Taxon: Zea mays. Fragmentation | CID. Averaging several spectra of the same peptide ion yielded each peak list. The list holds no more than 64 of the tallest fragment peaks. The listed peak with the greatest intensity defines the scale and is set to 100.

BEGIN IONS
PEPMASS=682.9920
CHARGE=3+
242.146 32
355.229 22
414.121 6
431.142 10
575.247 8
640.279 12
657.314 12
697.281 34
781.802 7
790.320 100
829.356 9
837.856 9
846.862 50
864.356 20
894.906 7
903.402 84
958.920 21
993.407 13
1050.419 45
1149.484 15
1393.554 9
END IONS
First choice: LQLIWDEVGESDEDRDK
Certainty: 0.99
Molecular formula: C87H135N23O34; Intensity explained: 89%; Cleavages seen: 8 of 16; Residues whose order the peaks leave open: L1-Q2, D6-E7, S11-K17
Annotated peaks: 864.356 [y7], 993.407 [y8], 1050.419 [y9], 1149.484 [y10], 575.247 [y10 2+], 1393.554 [y12], 697.281 [y12 2+], 790.320 [y13 2+], 846.862 [y14 2+], 903.402 [y15 2+], 242.146 [b2], 355.229 [b3], 781.802 [y13-NH3 2+], 837.856 [y14-H2O 2+], 958.920 [y16-NH3 2+]